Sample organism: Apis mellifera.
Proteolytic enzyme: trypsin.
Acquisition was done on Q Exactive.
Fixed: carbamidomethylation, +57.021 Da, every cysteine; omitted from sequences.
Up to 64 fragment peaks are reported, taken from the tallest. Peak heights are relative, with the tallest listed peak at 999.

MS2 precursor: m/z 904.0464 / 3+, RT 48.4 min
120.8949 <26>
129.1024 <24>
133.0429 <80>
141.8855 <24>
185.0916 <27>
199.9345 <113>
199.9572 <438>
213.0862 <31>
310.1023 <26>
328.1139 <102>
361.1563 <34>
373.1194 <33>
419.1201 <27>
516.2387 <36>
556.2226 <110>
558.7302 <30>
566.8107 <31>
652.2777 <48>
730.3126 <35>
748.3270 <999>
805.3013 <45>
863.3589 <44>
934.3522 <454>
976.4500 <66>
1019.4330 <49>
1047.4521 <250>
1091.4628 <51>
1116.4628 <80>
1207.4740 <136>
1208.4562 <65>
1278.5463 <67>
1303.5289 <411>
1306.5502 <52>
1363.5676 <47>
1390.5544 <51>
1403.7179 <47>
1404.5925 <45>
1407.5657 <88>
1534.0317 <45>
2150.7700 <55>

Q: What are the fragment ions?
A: 748.3270 [y(6)+], 863.3589 [y(7)+ +D], 976.4500 [y(8)+ +L], 1091.4628 [y(9)+ +D], 1303.5289 [y(11)+ +PD], 652.2777 [y(11)++], 1404.5925 [y(12)+ +T], 516.2387 [b(4)+], 805.3013 [b(6)+ +CE], 934.3522 [b(7)+ +E], 1047.4521 [b(8)+ +L], 1207.4740 [b(9)+ +C], 1306.5502 [b(10)+ +V], 1407.5657 [b(11)+ +T], 129.1024 [y(1)-H2O+], 730.3126 [y(6)-H2O+], 1390.5544 [b(11)-NH3+], 1278.5463 [a(10)+], 185.0916 [internal-PD-CO], 213.0862 [internal-PD], 328.1139 [internal-PDD], 361.1563 [internal-CVT], 373.1194 [internal-DPC], 419.1201 [internal-EEC], 556.2226 [internal-PDDLD], 133.0429 [imm. C(cam)]

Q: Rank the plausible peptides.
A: TREECEELCVTPDDLDPCDQTK
Posterior probability: 99%